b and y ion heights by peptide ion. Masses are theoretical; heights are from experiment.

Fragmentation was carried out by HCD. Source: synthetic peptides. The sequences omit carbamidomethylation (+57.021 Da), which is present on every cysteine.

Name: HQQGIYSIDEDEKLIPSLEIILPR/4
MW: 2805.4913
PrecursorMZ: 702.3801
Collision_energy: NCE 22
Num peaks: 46
175.119 2 y1+
249.674 5 y4++
266.125 2 b2+
272.172 30 y2+
282.648 1 b5++
306.216 20 y5++
364.180 2 b6++
370.737 8 y6++
385.256 57 y3+
407.696 4 b7++
427.279 6 y7++
451.205 1 b4+
498.340 100 y4+
515.239 2 b13+++
519.321 62 y9++
521.751 1 b9++
552.934 2 b14+++
564.289 7 b5+
575.863 2 y10++
586.273 1 b10++
590.628 6 b15+++
611.424 48 y5+
622.979 2 b16+++
627.351 1 y16+++
689.685 2 b18+++
727.352 8 b6+
732.699 8 b19+++
740.466 35 y6+
748.411 1 y19+++
770.393 9 b20+++
772.355 8 b13++
808.088 6 b21+++
814.384 4 b7+
818.488 3 y14++
828.897 32 b14++
883.009 3 y15++
885.439 98 b15++
927.468 3 b8+
940.522 9 y16++
977.481 17 b17++
1034.023 14 b18++
1037.635 14 y9+
1042.495 2 b9+
1098.545 43 b19++
1155.087 7 b20++
1415.607 1 b12+

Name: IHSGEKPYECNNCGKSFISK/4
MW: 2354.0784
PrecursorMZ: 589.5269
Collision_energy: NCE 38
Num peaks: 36
147.113 32 y1+
234.145 69 y2+
251.150 100 b2+
338.182 9 b3+
347.229 15 y3+
375.201 1 b7++
463.742 5 y8++
494.297 11 y4+
520.763 3 y9++
521.254 8 b9++
524.246 9 b5+
568.589 5 y14+++
577.785 2 y10++
581.329 33 y5+
601.269 4 b10++
611.287 3 y15+++
621.270 2 b16+++
652.341 3 b6+
657.800 9 y11++
658.290 9 b11++
673.308 2 y17+++
702.319 11 y18+++
709.424 6 y6+
715.312 3 b12++
722.321 8 y12++
766.446 20 y7+
795.327 3 b13++
803.853 9 y13++
852.379 19 y14++
926.476 8 y8+
1040.519 6 y9+
1041.500 3 b9+
1154.562 3 y10+
1314.593 2 y11+
1315.574 2 b11+
1443.635 3 y12+

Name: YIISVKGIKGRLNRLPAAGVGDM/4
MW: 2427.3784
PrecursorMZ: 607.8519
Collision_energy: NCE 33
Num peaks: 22
150.058 70 y1+
265.085 21 y2+
277.155 48 b2+
322.107 3 y3+
390.239 4 b3+
618.356 7 y18+++
651.070 4 b18+++
670.077 17 b19+++
680.390 23 y20+++
703.100 11 b20+++
713.883 6 y14++
718.084 100 y21+++
722.107 25 b21+++
755.779 19 y22+++
760.450 61 b22+++
761.456 9 b7+
777.930 4 y15++
862.983 31 y17++
927.031 18 y18++
976.565 5 y19++
1004.613 8 b19++
1020.081 9 y20++